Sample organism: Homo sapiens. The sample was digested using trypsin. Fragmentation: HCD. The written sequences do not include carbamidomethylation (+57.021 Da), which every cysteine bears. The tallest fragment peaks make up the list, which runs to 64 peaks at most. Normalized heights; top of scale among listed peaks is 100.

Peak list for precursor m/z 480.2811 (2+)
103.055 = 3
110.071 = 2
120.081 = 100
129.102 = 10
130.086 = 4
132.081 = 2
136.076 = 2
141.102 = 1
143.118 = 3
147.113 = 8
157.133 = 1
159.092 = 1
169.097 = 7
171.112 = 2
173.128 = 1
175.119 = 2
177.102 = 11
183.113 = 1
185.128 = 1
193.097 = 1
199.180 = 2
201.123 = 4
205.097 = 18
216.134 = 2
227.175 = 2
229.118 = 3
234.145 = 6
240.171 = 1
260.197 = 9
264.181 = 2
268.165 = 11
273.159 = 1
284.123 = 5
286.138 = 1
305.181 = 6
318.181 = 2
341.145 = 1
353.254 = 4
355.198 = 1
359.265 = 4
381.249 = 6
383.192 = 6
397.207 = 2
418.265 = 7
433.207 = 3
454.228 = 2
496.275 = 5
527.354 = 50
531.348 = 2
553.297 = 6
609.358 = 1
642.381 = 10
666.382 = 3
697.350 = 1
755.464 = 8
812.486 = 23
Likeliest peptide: DLAPGFVIK
Certainty: very strong, 98%
Other possibilities: none
PTMs: none
Molecular formula: C46H74N10O12
Mass error: -1.2 ppm
Measured neutral mass: 958.548 Da
Assigned peaks:
103.055 = 3 (unassigned)
110.071 = 2 (unassigned)
120.081 = 100 (imm(F))
129.102 = 10 (y1-H2O)
130.086 = 4 (y1-NH3)
132.081 = 2 (unassigned)
136.076 = 2 (unassigned)
141.102 = 1 (unassigned)
143.118 = 3 (unassigned)
147.113 = 8 (y1)
157.133 = 1 (unassigned)
159.092 = 1 (unassigned)
169.097 = 7 (unassigned)
171.112 = 2 (unassigned)
173.128 = 1 (unassigned)
175.119 = 2 (unassigned)
177.102 = 11 (unassigned)
183.113 = 1 (unassigned)
185.128 = 1 (unassigned)
193.097 = 1 (unassigned)
199.180 = 2 (unassigned)
201.123 = 4 (a2)
205.097 = 18 (unassigned)
216.134 = 2 (unassigned)
227.175 = 2 (unassigned)
229.118 = 3 (b2)
234.145 = 6 (unassigned)
240.171 = 1 (unassigned)
260.197 = 9 (y2)
264.181 = 2 (unassigned)
268.165 = 11 (unassigned)
273.159 = 1 (unassigned)
284.123 = 5 (unassigned)
286.138 = 1 (unassigned)
305.181 = 6 (unassigned)
318.181 = 2 (unassigned)
341.145 = 1 (unassigned)
353.254 = 4 (unassigned)
355.198 = 1 (unassigned)
359.265 = 4 (y3)
381.249 = 6 (unassigned)
383.192 = 6 (unassigned)
397.207 = 2 (b4)
418.265 = 7 (unassigned)
433.207 = 3 (unassigned)
454.228 = 2 (b5)
496.275 = 5 (unassigned)
527.354 = 50 (unassigned)
531.348 = 2 (unassigned)
553.297 = 6 (unassigned)
609.358 = 1 (unassigned)
642.381 = 10 (unassigned)
666.382 = 3 (unassigned)
697.350 = 1 (unassigned)
755.464 = 8 (unassigned)
812.486 = 23 (unassigned)